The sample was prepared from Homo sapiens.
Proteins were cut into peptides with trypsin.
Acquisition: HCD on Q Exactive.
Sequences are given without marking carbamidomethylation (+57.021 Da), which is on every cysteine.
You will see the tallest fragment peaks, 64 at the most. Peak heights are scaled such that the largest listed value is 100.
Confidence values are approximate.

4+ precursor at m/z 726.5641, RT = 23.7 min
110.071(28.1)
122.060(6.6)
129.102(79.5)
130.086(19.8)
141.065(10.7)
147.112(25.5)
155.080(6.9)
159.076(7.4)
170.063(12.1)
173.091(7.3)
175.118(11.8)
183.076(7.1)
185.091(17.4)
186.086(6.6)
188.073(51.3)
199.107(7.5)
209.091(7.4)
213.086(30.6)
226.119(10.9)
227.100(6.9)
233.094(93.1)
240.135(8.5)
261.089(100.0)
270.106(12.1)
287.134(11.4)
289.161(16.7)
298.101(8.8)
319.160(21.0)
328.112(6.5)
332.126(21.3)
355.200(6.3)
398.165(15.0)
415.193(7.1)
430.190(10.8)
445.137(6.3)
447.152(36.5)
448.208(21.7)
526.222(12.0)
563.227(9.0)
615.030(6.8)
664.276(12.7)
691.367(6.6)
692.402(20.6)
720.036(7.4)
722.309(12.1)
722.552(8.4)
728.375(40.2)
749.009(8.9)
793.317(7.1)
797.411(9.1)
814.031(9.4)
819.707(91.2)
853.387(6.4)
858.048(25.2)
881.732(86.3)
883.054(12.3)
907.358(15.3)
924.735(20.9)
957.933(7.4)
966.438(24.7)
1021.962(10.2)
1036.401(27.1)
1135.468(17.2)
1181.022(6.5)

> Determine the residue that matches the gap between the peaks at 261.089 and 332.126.
Gap: 71.037 | Match: alanine (A) | Residue mass: 71.037

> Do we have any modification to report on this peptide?
No.

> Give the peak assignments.
129.102 y1-H2O | 130.086 y1-NH3 | 147.112 y1 | 185.091 int. DP-CO | 186.086 int. GQ | 199.107 int. PE-CO | 209.091 int. PE-H2O | 213.086 int. DP | 226.119 int. QP | 227.100 int. PE | 233.094 a2 | 261.089 b2 | 270.106 int. PDG | 319.160 y3 | 328.112 int. DPD | 332.126 b3 | 398.165 int. PDGQ | 430.190 y4-H2O | 447.152 b4 | 526.222 int. PDGQQ | 563.227 y5 | 664.276 y6 | 722.309 parent-NH3++++ | 749.009 y20+++ | 793.317 y7 | 819.707 y22+++ | 853.387 y15++ | 858.048 y23+++ | 881.732 y24+++ | 907.358 y8 | 924.735 y25+++ | 957.933 y17-NH3++ | 966.438 y17++ | 1021.962 y18-NH3++ | 1036.401 y9 | 1135.468 y10

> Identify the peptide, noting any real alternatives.
MEADPDGQQPEKAENKVENETDEGDK
Probability correct: 99%

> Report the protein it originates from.
SWI/SNF complex subunit SMARCC1 (SMARCC1, Q92922), residues 781 to 806.

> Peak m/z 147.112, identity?
m/z 147.112 represents y1, namely the last residue (K), charge 1+.